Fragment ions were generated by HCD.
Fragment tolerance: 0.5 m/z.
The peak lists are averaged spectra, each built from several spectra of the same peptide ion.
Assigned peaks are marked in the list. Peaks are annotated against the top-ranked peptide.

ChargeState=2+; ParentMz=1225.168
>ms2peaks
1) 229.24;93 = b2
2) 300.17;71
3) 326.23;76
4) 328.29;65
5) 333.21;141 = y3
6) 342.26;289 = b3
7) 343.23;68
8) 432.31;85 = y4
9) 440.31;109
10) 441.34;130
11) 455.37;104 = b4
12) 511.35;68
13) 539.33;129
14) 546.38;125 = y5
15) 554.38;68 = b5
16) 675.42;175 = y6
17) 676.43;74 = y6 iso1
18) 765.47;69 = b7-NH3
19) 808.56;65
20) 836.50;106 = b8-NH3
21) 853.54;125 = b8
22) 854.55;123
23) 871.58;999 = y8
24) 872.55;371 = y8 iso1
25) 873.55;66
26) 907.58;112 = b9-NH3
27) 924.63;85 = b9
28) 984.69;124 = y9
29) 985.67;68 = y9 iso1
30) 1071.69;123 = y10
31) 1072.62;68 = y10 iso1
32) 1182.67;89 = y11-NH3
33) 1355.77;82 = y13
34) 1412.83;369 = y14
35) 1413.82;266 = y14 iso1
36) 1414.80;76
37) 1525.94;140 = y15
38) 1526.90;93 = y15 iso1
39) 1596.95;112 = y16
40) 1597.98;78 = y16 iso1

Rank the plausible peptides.
LDILVNNAAIGGVQSLPVENVGEK
P(correct): 0.99

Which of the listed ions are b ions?
b2, b3, b4, b5, b8 and b9.

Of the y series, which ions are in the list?
y3, y4, y5, y6, y8, y9, y10, y13, y14, y15 and y16.

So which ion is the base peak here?
Ion: y8. m/z: 871.58. Corresponds to the last 8 residues (PVENVGEK), charge 1+.